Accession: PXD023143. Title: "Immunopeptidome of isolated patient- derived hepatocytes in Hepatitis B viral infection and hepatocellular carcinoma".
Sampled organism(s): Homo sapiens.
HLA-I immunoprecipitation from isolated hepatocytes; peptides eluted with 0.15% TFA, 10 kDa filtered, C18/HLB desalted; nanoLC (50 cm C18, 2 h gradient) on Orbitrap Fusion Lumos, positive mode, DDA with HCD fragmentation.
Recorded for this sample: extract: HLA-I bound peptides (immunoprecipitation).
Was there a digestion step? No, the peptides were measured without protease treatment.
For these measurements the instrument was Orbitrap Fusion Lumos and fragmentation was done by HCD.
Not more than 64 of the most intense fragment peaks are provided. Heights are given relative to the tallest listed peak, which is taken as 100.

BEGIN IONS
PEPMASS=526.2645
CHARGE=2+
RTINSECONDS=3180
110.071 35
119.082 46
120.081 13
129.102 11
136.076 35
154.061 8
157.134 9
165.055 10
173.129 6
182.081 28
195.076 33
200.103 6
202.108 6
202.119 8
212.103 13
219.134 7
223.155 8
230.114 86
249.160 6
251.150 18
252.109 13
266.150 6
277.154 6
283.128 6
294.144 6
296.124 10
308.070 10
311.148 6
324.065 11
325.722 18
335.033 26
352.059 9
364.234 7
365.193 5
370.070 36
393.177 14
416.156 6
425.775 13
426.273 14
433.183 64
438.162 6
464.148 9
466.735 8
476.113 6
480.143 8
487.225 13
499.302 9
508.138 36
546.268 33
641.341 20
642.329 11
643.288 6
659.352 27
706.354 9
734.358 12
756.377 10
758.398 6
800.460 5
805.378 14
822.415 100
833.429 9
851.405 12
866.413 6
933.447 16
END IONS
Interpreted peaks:
y_1+ +Y 182.081
y_2+ +N 296.124
y_3+ +H 433.183
y_4+ +I 546.268
y_5+ +I 659.352
y_6+ +Y 822.415
b_2+ +TQ 230.114
b_3+ +Y 393.177
y_3-NH3+ 416.156
y_5-NH3+ 642.329
y_7-NH3+ 933.447
b_2-H2O+ 212.103
a_2+ 202.119
internal IH-CO 223.155
internal YI-CO 249.160
internal IH 251.150
internal HN 252.109
internal YI 277.154
internal IIH 364.234
internal IHN 365.193
imm H 110.071
imm Y 136.076
Likeliest peptide: TQYIIHNY, 99%
Elemental formula: C49H70N12O14 | Precursor mass error: +1.0 ppm | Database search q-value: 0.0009 | Protein: Transforming growth factor-beta receptor-associated protein 1 (TGFBRAP1, Q8WUH2) | Neutral mass: 1050.514 Da | Residues whose order the peaks leave open: T1-Q2